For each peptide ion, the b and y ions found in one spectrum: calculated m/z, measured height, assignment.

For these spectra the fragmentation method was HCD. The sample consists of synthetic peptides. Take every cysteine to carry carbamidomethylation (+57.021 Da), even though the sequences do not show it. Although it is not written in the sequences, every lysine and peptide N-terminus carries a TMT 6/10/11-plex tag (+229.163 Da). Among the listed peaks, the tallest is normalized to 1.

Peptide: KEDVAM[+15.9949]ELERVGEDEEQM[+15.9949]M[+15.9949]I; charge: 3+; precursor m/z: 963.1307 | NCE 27
• 1167.580 Th / 1.00 b16(2+)
• 1231.610 Th / 1.00 b17(2+)
• 416.252 Th / 0.82 b3(2+)
• 279.137 Th / 0.75 y2
• 1038.538 Th / 0.73 b14(2+)
• 1305.127 Th / 0.70 b18(2+)
• 426.173 Th / 0.68 y3
• 887.992 Th / 0.66 b11(2+)
• 838.458 Th / 0.36 b10(2+)
• 981.024 Th / 0.36 b13(2+)
• 1103.059 Th / 0.36 b15(2+)
• 760.408 Th / 0.27 b9(2+)
• 501.305 Th / 0.23 b5(2+)
• 554.231 Th / 0.20 y4
• 695.886 Th / 0.18 b8(2+)
• 1113.407 Th / 0.18 y9
• 639.344 Th / 0.16 b7(2+)
• 574.823 Th / 0.14 b6(2+)
• 831.498 Th / 0.14 b3
• 916.503 Th / 0.14 b12(2+)
• 465.787 Th / 0.09 b4(2+)
• 1368.577 Th / 0.07 y11

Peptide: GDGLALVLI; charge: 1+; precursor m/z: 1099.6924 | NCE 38
• 643.361 Th / 1.00 b5
• 756.445 Th / 0.57 b6
• 572.324 Th / 0.56 b4
• 459.240 Th / 0.28 b3
• 402.219 Th / 0.26 b2
• 855.514 Th / 0.18 b7
• 287.192 Th / 0.04 b1
• 968.598 Th / 0.03 b8

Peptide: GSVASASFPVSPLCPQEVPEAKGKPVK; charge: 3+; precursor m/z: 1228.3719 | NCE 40
• 789.430 Th / 1.00 b7
• 936.499 Th / 0.93 b8
• 702.398 Th / 0.52 b6
• 631.361 Th / 0.49 b5
• 572.397 Th / 0.47 y3
• 544.329 Th / 0.42 b4
• 821.037 Th / 0.38 y9(2+)
• 473.292 Th / 0.33 b3
• 376.276 Th / 0.28 y1
• 1641.067 Th / 0.27 y9
• 374.224 Th / 0.26 b2
• 1132.620 Th / 0.26 b10
• 1219.652 Th / 0.24 b11
• 986.676 Th / 0.21 y5
• 1047.648 Th / 0.17 y13(2+)
• 1033.552 Th / 0.11 b9
• 707.989 Th / 0.09 y7(2+)
• 287.192 Th / 0.08 b1
• 870.571 Th / 0.07 y10(2+)
• 929.655 Th / 0.07 y4
• 1343.934 Th / 0.07 y6
• 1414.971 Th / 0.07 y7
• 1127.663 Th / 0.04 y14(2+)
• 1232.732 Th / 0.04 y16(2+)
• 1429.789 Th / 0.04 b13
• 672.471 Th / 0.03 y6(2+)
• 1589.819 Th / 0.03 b14
• 1740.135 Th / 0.03 y10
• 475.344 Th / 0.02 y2
• 935.092 Th / 0.02 y11(2+)
• 1276.248 Th / 0.02 y17(2+)

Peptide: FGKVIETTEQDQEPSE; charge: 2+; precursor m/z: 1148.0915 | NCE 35
• 853.972 Th / 1.00 b11(2+)
• 332.145 Th / 0.84 y3
• 235.092 Th / 0.46 y2
• 732.429 Th / 0.37 b9(2+)
• 918.001 Th / 0.34 b12(2+)
• 982.522 Th / 0.25 b13(2+)
• 796.458 Th / 0.24 b10(2+)
• 890.586 Th / 0.22 b4
• 791.518 Th / 0.19 b3
• 667.908 Th / 0.15 b8(2+)
• 1003.670 Th / 0.15 b5
• 1132.713 Th / 0.15 b6
• 377.239 Th / 0.10 b1
• 1233.761 Th / 0.07 b7
• 148.060 Th / 0.05 y1
• 1463.851 Th / 0.05 b9
• 461.188 Th / 0.04 y4
• 434.260 Th / 0.03 b2
• 1334.808 Th / 0.03 b8
• 1706.937 Th / 0.03 b11
• 1591.910 Th / 0.02 b10

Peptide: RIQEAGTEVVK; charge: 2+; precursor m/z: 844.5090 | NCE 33
• 376.276 Th / 1.00 y1
• 475.344 Th / 0.38 y2
• 1312.742 Th / 0.34 b10
• 386.271 Th / 0.31 b1
• 756.457 Th / 0.31 b4
• 574.413 Th / 0.30 y3
• 932.561 Th / 0.29 y7
• 1114.605 Th / 0.28 b8
• 861.524 Th / 0.16 y6
• 1213.674 Th / 0.16 b9
• 1302.747 Th / 0.16 y10
• 827.494 Th / 0.15 b5
• 607.341 Th / 0.13 b9(2+)
• 656.875 Th / 0.09 b10(2+)
• 1189.663 Th / 0.09 y9
• 557.806 Th / 0.08 b8(2+)
• 703.455 Th / 0.08 y4
• 627.414 Th / 0.07 b3
• 499.355 Th / 0.06 b2

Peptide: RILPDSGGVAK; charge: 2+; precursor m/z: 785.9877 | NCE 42
• 824.519 Th / 1.00 b5
• 376.276 Th / 0.73 y1
• 747.456 Th / 0.62 y6
• 386.271 Th / 0.59 b1
• 447.313 Th / 0.36 y2
• 959.536 Th / 0.35 y8
• 499.355 Th / 0.13 b2
• 612.439 Th / 0.13 b3
• 1072.620 Th / 0.11 y9
• 513.301 Th / 0.08 b8(2+)
• 546.381 Th / 0.07 y3
• 603.403 Th / 0.07 y4
• 660.424 Th / 0.07 y5
• 862.483 Th / 0.05 y7
• 1124.662 Th / 0.05 b9